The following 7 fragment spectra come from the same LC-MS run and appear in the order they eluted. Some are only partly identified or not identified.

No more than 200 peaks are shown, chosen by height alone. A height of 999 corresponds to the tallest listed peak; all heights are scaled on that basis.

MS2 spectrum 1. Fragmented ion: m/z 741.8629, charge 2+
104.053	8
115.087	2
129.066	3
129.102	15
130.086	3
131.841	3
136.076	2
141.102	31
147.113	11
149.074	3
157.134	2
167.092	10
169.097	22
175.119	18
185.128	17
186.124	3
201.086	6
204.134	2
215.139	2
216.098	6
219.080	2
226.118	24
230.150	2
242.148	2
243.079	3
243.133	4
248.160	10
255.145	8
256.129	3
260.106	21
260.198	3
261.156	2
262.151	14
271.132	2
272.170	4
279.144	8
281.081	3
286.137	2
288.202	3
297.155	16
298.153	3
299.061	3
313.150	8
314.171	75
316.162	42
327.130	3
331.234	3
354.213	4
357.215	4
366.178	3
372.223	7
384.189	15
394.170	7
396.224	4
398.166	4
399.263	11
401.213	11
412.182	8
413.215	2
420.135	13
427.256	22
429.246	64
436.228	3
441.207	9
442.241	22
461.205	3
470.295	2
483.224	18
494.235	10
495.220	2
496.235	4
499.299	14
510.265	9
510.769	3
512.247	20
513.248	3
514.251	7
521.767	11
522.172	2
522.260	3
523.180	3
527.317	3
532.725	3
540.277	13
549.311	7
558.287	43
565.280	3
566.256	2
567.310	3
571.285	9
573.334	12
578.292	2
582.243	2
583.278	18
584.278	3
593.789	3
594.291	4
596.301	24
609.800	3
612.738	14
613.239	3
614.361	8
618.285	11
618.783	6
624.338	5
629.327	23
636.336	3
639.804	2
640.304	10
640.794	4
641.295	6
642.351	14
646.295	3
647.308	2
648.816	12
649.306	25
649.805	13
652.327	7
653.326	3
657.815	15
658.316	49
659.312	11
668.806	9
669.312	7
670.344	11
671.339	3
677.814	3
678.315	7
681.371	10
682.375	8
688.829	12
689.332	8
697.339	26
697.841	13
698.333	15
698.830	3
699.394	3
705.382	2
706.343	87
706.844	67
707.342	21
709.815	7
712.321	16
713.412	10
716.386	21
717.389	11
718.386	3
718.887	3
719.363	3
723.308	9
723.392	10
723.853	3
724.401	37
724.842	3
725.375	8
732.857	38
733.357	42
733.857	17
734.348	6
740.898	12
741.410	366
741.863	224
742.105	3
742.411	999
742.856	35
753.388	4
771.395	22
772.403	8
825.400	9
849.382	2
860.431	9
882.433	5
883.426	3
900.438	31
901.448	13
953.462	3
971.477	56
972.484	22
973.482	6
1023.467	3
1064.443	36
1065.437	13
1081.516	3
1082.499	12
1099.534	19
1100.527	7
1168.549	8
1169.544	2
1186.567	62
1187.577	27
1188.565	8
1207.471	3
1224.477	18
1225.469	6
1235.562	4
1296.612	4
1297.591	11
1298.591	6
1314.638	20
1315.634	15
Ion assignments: y1 at 147.113; y2 at 248.160; y3 at 442.241; y4 at 571.285; y5 at 658.316; y6 at 771.395; y7 at 900.438; y8 at 971.477; y9 at 1099.534; y10 at 1186.567; y10(2+) at 593.789; y11 at 1314.638; y11(2+) at 657.815; y12(2+) at 706.343; b2 at 169.097; b3 at 297.155; b4 at 384.189; b5 at 512.247; b6 at 583.278; b7 at 712.321; b8 at 825.400; b11 at 1235.562; b11(2+) at 618.285; b12(2+) at 668.806; y1-H2O at 129.102; y1-NH3 at 130.086; y2-H2O at 230.150; y5-H2O at 640.304; y5-NH3 at 641.295; y6-H2O at 753.388; y7-H2O at 882.433; y8-H2O at 953.462; y9-H2O at 1081.516; y9-NH3 at 1082.499; y10-H2O at 1168.549; y11-H2O at 1296.612; y11-NH3 at 1297.591; y11-H2O(2+) at 648.816; y11-NH3(2+) at 649.306; y12-H2O(2+) at 697.339; b3-H2O at 279.144; b4-H2O at 366.178; b5-H2O at 494.235; b5-NH3 at 495.220; b6-H2O at 565.280; b6-NH3 at 566.256; b10-H2O at 1023.467; a2 at 141.102; p-H2O(2+) at 732.857; p-NH3(2+) at 733.357; p(2+) at 741.863; int. AE at 201.086; int. EI-CO at 215.139; int. QS at 216.098; int. PQ at 226.118; int. EI at 243.133; int. PQS at 313.150; int. AEI at 314.171; int. PQSQ at 441.207; b5+i at 513.248; b6+i at 584.278; y10(2+)+i at 594.291; b11(2+)+i at 618.783; y11-NH3(2+)+i at 649.805; b12(2+)+i at 669.312; y12-H2O(2+)+i at 697.841; y12(2+)+i at 706.844; y12(2+)+2i at 707.342; p-NH3(2+)+i at 733.857; y6+i at 772.403; y7+i at 901.448; y8+i at 972.484; y8+2i at 973.482; y10-H2O+i at 1169.544; y10+i at 1187.577; y11-NH3+i at 1298.591; y11+i at 1315.634
Proposed peptide: APQSQAEISEH[+57.0215]TK [75%]; or something else [25%]

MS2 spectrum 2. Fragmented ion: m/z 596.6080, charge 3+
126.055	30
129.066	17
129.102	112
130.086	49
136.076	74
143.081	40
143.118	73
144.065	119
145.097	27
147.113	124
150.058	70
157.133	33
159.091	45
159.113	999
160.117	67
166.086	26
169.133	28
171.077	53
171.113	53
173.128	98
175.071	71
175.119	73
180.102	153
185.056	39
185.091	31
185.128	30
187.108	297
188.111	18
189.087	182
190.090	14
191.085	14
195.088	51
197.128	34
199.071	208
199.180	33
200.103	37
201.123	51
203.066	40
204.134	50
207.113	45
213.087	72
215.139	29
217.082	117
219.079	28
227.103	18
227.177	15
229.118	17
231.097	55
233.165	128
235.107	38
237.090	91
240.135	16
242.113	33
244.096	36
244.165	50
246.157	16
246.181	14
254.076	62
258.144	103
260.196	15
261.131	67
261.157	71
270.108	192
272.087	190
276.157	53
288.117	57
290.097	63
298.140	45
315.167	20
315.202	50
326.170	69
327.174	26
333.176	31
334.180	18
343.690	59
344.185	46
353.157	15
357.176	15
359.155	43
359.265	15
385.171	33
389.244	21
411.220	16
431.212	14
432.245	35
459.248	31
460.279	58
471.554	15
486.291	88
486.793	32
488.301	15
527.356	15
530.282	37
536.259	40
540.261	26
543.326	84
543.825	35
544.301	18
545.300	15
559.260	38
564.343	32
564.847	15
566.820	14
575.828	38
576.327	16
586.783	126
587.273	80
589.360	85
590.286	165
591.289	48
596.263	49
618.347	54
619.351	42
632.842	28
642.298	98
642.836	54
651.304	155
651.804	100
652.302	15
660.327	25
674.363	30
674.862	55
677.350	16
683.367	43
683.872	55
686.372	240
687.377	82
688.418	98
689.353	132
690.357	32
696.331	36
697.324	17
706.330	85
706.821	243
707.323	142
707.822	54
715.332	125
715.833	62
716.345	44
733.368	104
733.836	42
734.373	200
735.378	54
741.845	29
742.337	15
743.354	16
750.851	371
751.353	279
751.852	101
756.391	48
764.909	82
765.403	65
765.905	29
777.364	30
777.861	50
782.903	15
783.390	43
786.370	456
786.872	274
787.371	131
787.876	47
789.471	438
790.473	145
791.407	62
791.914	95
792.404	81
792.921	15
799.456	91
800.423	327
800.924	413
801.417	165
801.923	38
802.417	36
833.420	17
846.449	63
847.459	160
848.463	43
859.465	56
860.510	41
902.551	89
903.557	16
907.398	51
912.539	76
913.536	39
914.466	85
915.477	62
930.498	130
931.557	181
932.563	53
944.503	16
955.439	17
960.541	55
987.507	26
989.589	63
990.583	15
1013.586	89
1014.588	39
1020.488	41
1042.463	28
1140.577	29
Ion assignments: y1 at 175.119; y5 at 734.373; y8(2+) at 536.259; y9(2+) at 586.783; y10(2+) at 651.304; y11(2+) at 715.332; y12(2+) at 750.851; y13(2+) at 786.370; b2 at 217.082; b3 at 288.117; b4 at 359.155; y10-H2O(2+) at 642.298; y11-H2O(2+) at 706.330; y11-NH3(2+) at 706.821; y12-H2O(2+) at 741.845; y12-NH3(2+) at 742.337; y13-H2O(2+) at 777.364; y13-NH3(2+) at 777.861; b2-H2O at 199.071; b3-H2O at 270.108; a2 at 189.087; a2+i at 190.090; y10(2+)+i at 651.804; y10(2+)+2i at 652.302; y11-NH3(2+)+i at 707.323; y11-NH3(2+)+2i at 707.822; y11(2+)+i at 715.833; y5+i at 735.378; y12(2+)+i at 751.353; y12(2+)+2i at 751.852; y13(2+)+i at 786.872; y13(2+)+2i at 787.371; y13(2+)+3i at 787.876
Proposed peptide: DTAAQETEHAFAH[+57.0215]FR [70%]; or something else [30%]

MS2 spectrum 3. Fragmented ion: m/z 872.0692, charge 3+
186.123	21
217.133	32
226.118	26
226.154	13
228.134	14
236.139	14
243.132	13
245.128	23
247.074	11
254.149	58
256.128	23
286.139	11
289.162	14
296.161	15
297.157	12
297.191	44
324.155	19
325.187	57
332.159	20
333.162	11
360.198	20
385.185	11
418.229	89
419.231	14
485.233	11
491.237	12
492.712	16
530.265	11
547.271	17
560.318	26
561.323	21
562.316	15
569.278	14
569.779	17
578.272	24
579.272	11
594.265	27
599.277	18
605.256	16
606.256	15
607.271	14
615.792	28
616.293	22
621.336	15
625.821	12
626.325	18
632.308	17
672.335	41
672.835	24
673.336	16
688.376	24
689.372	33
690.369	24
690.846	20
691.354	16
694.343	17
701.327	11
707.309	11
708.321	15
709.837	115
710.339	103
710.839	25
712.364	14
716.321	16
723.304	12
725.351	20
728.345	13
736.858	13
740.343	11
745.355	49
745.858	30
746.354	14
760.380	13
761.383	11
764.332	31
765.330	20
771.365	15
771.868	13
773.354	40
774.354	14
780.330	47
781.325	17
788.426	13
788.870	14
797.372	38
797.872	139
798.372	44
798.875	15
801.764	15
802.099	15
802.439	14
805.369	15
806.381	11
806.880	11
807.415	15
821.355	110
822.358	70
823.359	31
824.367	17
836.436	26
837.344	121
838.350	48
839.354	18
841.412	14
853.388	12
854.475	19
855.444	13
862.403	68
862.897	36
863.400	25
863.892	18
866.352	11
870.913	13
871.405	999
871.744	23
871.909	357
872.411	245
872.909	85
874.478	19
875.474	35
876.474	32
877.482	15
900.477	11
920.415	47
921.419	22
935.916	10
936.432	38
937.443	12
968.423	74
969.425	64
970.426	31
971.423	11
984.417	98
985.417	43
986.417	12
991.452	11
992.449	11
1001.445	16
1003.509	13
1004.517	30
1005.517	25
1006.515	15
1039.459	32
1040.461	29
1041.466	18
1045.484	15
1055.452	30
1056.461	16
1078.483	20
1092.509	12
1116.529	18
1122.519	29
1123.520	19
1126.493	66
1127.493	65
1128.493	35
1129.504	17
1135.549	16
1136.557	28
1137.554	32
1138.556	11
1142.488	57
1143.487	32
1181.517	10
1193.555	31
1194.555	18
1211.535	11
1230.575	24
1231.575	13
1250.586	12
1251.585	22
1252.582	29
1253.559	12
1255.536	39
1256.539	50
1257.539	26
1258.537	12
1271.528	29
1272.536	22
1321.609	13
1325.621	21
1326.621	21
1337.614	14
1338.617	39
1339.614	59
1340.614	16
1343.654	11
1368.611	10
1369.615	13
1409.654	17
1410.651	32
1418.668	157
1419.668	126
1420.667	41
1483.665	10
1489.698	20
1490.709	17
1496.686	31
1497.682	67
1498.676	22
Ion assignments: y2 at 289.162; y3 at 360.198; y5 at 594.265; y6 at 723.304; y7 at 780.330; y8 at 837.344; y9 at 984.417; y9(2+) at 492.712; y10 at 1055.452; y11 at 1142.488; y12 at 1271.528; b2 at 247.074; b5 at 632.308; b9 at 1045.484; b10 at 1116.529; b11 at 1230.575; b11(2+) at 615.792; b12 at 1343.654; b12(2+) at 672.335; b13(2+) at 736.858; y5-CH4SO at 530.265; y8-CH4SO at 773.354; y9-CH4SO at 920.415; y10-CH4SO at 991.452; y11-CH4SO at 1078.483; b11-NH3(2+) at 607.271; b12-NH3 at 1326.621; b13-NH3(2+) at 728.345; b14-H2O(2+) at 771.365; b23-H2O(2+) at 1211.535; a3 at 332.159; int. PST at 286.139; int. PSTQA at 485.233; int. PSTQAN at 599.277; b11(2+)+i at 616.293; b12(2+)+i at 672.835; b12(2+)+2i at 673.336; b14-H2O(2+)+i at 771.868; y8-CH4SO+i at 774.354; y8+i at 838.350; y8+2i at 839.354; y9-CH4SO+i at 921.419; y9+i at 985.417; y9+2i at 986.417; y10-CH4SO+i at 992.449; y10+i at 1056.461; y11+i at 1143.487; b11+i at 1231.575; y12+i at 1272.536
Proposed peptide: MDLSK[+57.0215]PSTQANLESAFGGESM[+15.9949]ANR [40%]; or MD[+57.0215]LSKPSTQANLESAFGGESM[+15.9949]ANR [20%]; or M[+57.0215]DLSKPSTQANLESAFGGESM[+15.9949]ANR [5%]; or [+57.0215]-MDLSKPSTQANLESAFGGESM[+15.9949]ANR [5%]; or something else [30%]
Too few site-determining ions to place the modification firmly.

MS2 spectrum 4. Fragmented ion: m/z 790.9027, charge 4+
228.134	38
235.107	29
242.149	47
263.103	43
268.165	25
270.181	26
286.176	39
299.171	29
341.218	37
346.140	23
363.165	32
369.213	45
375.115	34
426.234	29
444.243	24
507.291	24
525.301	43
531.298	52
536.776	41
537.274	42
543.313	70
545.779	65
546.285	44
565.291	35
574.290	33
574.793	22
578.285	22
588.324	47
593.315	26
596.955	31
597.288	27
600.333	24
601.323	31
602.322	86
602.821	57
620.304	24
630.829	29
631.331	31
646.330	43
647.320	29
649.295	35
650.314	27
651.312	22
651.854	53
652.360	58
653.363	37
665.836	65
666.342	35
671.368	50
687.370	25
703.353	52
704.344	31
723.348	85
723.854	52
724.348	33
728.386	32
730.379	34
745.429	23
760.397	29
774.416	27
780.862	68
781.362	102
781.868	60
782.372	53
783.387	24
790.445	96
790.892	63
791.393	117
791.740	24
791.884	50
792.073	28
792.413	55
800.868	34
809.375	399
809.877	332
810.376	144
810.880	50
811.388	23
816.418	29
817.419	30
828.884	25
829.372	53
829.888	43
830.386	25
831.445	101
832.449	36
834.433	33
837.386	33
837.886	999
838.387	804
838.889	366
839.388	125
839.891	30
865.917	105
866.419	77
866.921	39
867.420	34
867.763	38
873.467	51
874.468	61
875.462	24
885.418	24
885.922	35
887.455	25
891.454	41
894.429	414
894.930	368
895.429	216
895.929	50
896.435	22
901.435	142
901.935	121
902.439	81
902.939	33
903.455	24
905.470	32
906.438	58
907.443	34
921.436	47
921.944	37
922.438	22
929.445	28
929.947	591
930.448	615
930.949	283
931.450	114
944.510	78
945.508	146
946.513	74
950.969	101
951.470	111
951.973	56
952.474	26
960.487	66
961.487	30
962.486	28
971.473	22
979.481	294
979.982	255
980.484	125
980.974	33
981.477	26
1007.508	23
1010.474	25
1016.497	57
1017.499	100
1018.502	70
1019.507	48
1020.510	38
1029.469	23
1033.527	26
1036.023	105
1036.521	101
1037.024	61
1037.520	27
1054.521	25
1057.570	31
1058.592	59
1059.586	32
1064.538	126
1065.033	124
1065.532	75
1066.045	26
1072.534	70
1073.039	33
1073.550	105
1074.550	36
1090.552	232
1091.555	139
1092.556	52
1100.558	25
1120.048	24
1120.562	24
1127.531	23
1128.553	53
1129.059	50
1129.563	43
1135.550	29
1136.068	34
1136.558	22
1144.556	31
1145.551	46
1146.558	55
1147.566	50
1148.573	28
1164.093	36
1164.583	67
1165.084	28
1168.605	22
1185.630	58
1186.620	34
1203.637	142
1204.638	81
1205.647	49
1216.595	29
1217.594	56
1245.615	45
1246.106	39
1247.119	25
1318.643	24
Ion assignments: y4 at 531.298; y5 at 646.330; y6 at 831.445; y7 at 960.487; y9(2+) at 601.323; y10(2+) at 665.836; y11(2+) at 723.348; y12(2+) at 780.862; y13(2+) at 809.375; y14(2+) at 837.886; y15(2+) at 894.429; y16(2+) at 929.947; y16(3+) at 620.304; y17(2+) at 979.481; y18(2+) at 1036.023; y19(2+) at 1064.538; y20(2+) at 1128.553; y21(2+) at 1164.093; y22(2+) at 1245.615; b3 at 286.176; b5 at 444.243; b6 at 543.313; b7 at 671.368; b8 at 834.433; b9 at 905.470; b10 at 1033.527; b11 at 1090.552; b12 at 1203.637; y13-NH3(2+) at 800.868; y14-H2O(2+) at 828.884; y14-NH3(2+) at 829.372; y15-H2O(2+) at 885.418; y15-NH3(2+) at 885.922; y16-NH3(2+) at 921.436; y20-NH3(2+) at 1120.048; b3-H2O at 268.165; b4-H2O at 369.213; b5-H2O at 426.234; b6-H2O at 525.301; b8-H2O at 816.418; b8-NH3 at 817.419; b9-H2O at 887.455; b10-NH3 at 1016.497; b11-H2O at 1072.534; b12-H2O at 1185.630; int. VQ at 228.134; int. YA at 235.107; int. QL at 242.149; int. GLV at 270.181; int. QGL at 299.171; int. GLVA at 341.218; int. QYA at 363.165; y10(2+)+i at 666.342; y11(2+)+i at 723.854; y12(2+)+i at 781.362; y12(2+)+2i at 781.868; y12(2+)+3i at 782.372; y13(2+)+i at 809.877; y13(2+)+2i at 810.376; y13(2+)+3i at 810.880; y6+i at 832.449; y14(2+)+i at 838.387; y14(2+)+2i at 838.889; y14(2+)+3i at 839.388; y15(2+)+i at 894.930; y15(2+)+2i at 895.429; y15(2+)+3i at 895.929; y16-NH3(2+)+i at 921.944; y16-NH3(2+)+2i at 922.438; y16(2+)+i at 930.448; y16(2+)+2i at 930.949; y16(2+)+3i at 931.450; y7+i at 961.487; y7+2i at 962.486; y17(2+)+i at 979.982; y17(2+)+2i at 980.484; y18(2+)+i at 1036.521; y18(2+)+2i at 1037.024; y18(2+)+3i at 1037.520; y19(2+)+i at 1065.033; y19(2+)+2i at 1065.532; b11+i at 1091.555; b11+2i at 1092.556; y20(2+)+i at 1129.059; y20(2+)+2i at 1129.563; b12+i at 1204.638; b12+2i at 1205.647; y22(2+)+i at 1246.106
Proposed peptide: ALTTGVQYAQGLVALGGDDEQLEK[+57.0215]DNNKR [35%]; or ALTTGVQYAQGLVALGGDDEQLEKDNNK[+57.0215]R [15%]; or ALTTGVQYAQGLVALGGDDEQLEKD[+57.0215]NNKR [10%]; or ALTTGVQYAQGLVALGGDDEQLE[+57.0215]KDNNKR [5%]; or something else [35%]
Too few site-determining ions to place the modification firmly.

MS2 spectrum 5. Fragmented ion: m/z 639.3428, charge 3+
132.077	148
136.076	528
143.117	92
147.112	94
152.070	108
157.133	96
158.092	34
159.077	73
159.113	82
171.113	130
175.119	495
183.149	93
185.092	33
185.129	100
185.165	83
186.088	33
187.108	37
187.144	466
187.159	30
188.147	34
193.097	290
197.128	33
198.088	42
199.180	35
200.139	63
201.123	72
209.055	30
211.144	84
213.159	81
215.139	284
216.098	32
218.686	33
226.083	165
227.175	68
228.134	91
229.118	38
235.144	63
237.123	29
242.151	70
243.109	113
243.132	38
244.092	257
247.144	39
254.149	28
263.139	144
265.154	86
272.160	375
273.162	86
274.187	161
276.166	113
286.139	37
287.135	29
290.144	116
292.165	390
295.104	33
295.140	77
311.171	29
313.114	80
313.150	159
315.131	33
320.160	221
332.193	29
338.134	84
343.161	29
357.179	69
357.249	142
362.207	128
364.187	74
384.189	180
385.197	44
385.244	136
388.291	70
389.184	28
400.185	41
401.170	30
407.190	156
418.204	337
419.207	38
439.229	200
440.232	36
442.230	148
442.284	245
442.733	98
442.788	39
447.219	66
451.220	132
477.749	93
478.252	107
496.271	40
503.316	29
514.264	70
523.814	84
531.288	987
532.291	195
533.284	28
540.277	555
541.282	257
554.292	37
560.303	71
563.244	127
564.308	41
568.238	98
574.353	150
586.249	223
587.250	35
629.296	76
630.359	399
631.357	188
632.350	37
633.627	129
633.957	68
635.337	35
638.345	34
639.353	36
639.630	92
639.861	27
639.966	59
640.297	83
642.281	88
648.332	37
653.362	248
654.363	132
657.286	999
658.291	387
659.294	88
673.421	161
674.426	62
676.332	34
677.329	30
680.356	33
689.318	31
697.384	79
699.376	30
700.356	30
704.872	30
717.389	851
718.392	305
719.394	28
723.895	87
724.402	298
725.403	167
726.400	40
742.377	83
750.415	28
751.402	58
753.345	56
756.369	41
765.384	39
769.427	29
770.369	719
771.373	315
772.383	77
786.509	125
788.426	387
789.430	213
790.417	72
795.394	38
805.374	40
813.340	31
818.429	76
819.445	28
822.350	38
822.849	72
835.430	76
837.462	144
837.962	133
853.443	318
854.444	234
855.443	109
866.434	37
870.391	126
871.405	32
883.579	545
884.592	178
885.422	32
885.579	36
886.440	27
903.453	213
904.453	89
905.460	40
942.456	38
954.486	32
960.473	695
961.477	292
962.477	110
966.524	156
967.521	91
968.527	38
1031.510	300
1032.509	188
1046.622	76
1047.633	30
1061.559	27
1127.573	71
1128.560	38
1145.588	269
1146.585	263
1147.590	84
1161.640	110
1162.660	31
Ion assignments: y1 at 147.112; y3 at 388.291; y4 at 503.316; y5 at 574.353; y6 at 673.421; y7 at 786.509; y8(2+) at 442.284; y9 at 1046.622; y9(2+) at 523.814; y10 at 1161.640; y13(2+) at 723.895; y16(2+) at 837.462; b2 at 243.109; b7 at 642.281; b9 at 870.391; y7-NH3(2+) at 385.244; b2-NH3 at 226.083; imm Y at 136.076; y8(2+)+i at 442.788; y6+i at 674.426; y16(2+)+i at 837.962; y9+i at 1047.633
Proposed peptide: NQGGLGDIN[+0.9840]YPLVADLKK [90%]

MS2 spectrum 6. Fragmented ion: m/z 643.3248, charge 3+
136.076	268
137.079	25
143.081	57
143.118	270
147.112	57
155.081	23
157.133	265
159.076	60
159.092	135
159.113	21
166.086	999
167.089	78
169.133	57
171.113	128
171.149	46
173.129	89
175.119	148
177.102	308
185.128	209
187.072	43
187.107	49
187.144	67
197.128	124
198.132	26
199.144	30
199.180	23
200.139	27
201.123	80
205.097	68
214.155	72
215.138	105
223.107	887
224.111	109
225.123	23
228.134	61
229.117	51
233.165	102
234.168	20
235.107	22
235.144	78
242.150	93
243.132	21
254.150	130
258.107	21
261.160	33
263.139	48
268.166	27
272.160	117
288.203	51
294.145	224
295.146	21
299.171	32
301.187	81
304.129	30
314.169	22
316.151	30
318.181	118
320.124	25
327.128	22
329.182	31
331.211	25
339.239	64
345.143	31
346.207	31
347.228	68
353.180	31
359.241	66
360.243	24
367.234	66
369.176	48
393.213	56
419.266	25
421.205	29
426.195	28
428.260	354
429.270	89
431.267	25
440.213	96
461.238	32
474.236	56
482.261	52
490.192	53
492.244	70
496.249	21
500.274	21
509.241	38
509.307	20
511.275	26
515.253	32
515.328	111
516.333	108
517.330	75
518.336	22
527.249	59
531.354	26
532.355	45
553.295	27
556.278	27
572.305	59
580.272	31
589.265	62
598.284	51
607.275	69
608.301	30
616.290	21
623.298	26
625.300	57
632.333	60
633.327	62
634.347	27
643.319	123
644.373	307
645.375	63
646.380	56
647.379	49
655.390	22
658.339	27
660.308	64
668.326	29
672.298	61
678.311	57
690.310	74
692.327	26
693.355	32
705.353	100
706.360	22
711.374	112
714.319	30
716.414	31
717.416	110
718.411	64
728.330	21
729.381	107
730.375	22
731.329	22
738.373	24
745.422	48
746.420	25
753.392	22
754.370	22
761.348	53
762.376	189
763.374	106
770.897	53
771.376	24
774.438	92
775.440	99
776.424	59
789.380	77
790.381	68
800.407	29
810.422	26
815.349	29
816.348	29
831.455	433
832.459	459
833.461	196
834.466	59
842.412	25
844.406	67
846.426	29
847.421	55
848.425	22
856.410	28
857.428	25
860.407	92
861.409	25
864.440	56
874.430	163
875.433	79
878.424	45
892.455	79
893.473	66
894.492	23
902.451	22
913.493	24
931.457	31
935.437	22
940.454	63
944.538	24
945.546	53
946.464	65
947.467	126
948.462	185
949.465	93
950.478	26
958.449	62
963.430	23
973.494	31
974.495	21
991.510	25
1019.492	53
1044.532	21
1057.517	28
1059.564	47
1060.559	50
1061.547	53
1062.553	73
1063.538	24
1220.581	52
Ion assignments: y1 at 147.112; y3 at 346.207; y4 at 461.238; y5 at 608.301; y6 at 705.353; y6(2+) at 353.180; y7 at 762.376; y8 at 948.462; y9 at 1019.492; b2 at 171.113; b3 at 228.134; b7 at 668.326; y2-NH3 at 201.123; y3-NH3 at 329.182; a2 at 143.118; a3 at 200.139; p(3+) at 643.319; imm W at 159.092; y6+i at 706.360; y7+i at 763.374; y8+i at 949.465
Proposed peptide: GIGEDPVLQAWGPFN[+0.9840]QAK [50%]; or GIGEDPVLQAWGPFNQ[+0.9840]AK [20%]; or something else [30%]
Too few site-determining ions to place the modification firmly.

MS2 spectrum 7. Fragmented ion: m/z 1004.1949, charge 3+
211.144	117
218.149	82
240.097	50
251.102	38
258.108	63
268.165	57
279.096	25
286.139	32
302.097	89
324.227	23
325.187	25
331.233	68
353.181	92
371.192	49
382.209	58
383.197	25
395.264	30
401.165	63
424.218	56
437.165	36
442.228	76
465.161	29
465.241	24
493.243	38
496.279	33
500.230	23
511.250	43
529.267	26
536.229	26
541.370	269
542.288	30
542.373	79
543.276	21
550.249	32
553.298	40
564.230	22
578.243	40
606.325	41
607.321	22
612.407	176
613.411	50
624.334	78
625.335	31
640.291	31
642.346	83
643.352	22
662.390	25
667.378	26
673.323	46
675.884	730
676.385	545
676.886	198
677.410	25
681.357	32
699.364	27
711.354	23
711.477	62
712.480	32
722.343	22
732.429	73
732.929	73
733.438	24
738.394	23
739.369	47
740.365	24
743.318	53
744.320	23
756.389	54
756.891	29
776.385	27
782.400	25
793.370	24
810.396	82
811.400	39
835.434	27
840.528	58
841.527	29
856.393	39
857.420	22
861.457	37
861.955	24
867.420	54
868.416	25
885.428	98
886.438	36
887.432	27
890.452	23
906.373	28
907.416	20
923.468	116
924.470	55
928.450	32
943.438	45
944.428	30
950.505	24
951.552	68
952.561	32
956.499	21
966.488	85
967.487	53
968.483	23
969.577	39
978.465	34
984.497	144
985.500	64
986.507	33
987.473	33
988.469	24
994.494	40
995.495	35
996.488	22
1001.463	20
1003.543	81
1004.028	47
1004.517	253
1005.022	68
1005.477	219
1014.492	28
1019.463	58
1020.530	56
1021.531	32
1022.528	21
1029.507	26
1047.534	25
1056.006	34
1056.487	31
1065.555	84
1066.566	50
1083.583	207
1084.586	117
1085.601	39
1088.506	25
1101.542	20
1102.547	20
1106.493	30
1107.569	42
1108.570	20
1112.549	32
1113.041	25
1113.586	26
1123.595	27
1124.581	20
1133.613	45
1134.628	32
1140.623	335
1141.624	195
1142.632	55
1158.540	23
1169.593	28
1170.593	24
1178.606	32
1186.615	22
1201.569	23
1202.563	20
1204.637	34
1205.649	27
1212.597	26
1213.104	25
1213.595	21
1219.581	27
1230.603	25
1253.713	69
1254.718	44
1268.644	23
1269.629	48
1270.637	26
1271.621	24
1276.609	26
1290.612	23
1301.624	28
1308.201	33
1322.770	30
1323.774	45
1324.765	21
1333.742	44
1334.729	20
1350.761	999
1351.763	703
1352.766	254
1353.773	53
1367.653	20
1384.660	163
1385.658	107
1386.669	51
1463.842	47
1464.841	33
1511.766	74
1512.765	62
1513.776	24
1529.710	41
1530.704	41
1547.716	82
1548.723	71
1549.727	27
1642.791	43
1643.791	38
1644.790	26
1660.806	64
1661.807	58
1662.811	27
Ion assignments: y2 at 218.149; y3 at 331.233; y5 at 541.370; y6 at 612.407; y7 at 711.477; y11 at 1140.623; y12 at 1253.713; y13 at 1350.761; y13(2+) at 675.884; y14 at 1463.842; y14(2+) at 732.429; b2 at 258.108; b3 at 371.192; b4 at 442.228; b5 at 529.267; b6 at 642.346; b7 at 699.364; b8 at 756.389; b9 at 885.428; b10 at 984.497; b13 at 1269.629; b14 at 1384.660; b15 at 1547.716; b16 at 1660.806; y9-H2O at 951.552; y11-NH3 at 1123.595; y13-NH3 at 1333.742; y13-NH3(2+) at 667.378; b2-H2O at 240.097; b3-H2O at 353.181; b4-H2O at 424.218; b5-H2O at 511.250; b6-H2O at 624.334; b7-H2O at 681.357; b9-H2O at 867.420; b10-H2O at 966.488; b11-H2O at 1065.555; b15-H2O at 1529.710; b16-H2O at 1642.791; a10 at 956.499; int. LP at 211.144; int. DY-CO at 251.102; int. PLG at 268.165; int. DY at 279.096; int. GEV at 286.139; int. GED at 302.097; int. LPL at 324.227; int. PLGN at 382.209; int. APII at 395.264; int. VGED at 401.165; int. GEDY at 465.161; int. PLGNT[+27.9949]E at 640.291; y5+i at 542.373; y6+i at 613.411; b6-H2O+i at 625.335; b6+i at 643.352; y13(2+)+i at 676.385; y13(2+)+2i at 676.886; y7+i at 712.480; y14(2+)+i at 732.929; b9-H2O+i at 868.416; b9+i at 886.438; y9-H2O+i at 952.561; b10-H2O+i at 967.487; b10-H2O+2i at 968.483; b10+i at 985.500; b10+2i at 986.507; b11-H2O+i at 1066.566; y11+i at 1141.624; y11+2i at 1142.632; y12+i at 1254.718; b13+i at 1270.637; y13+i at 1351.763; y13+2i at 1352.766; y13+3i at 1353.773; b14+i at 1385.658; b14+2i at 1386.669; y14+i at 1464.841; b15-H2O+i at 1530.704; b15+i at 1548.723; b15+2i at 1549.727; b16-H2O+i at 1643.791; b16-H2O+2i at 1644.790; b16+i at 1661.807; b16+2i at 1662.811
Proposed peptide: EQLASLGGEVVGEDYLPLGNT[+27.9949]EVAPIIAK [90%]

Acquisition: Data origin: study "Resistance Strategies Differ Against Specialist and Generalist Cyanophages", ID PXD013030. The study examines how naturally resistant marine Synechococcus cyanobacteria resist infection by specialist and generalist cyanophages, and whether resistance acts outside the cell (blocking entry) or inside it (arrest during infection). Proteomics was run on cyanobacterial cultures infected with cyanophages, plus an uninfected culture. Recorded for this sample: organism: Synechococcus; treatment: uninfected. Enzyme: trypsin. Fragmentation: HCD; instrument: Q Exactive.